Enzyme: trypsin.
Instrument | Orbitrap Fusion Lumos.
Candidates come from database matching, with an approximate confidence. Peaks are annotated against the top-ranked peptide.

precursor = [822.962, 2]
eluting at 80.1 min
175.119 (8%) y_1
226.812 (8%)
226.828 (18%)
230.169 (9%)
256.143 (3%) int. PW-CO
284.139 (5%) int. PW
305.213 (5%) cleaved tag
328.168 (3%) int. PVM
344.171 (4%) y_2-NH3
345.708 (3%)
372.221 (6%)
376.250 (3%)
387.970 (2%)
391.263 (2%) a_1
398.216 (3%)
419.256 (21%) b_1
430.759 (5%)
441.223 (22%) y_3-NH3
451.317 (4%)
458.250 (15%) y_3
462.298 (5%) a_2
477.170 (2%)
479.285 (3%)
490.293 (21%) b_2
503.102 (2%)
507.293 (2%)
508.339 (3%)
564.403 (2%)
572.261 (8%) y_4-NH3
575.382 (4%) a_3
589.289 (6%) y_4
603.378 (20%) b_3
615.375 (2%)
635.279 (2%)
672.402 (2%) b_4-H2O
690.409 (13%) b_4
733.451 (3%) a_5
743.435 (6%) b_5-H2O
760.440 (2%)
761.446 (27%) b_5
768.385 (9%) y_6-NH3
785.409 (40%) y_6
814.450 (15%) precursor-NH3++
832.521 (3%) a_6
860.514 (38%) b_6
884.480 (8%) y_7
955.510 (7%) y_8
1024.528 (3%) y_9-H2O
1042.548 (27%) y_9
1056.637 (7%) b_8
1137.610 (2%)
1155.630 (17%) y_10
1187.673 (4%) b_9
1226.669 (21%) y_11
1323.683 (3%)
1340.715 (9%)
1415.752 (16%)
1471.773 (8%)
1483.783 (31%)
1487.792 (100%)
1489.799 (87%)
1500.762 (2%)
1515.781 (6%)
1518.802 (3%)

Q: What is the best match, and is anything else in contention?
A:
* (tmtpro)-NAISAVPVMPWR [very strong]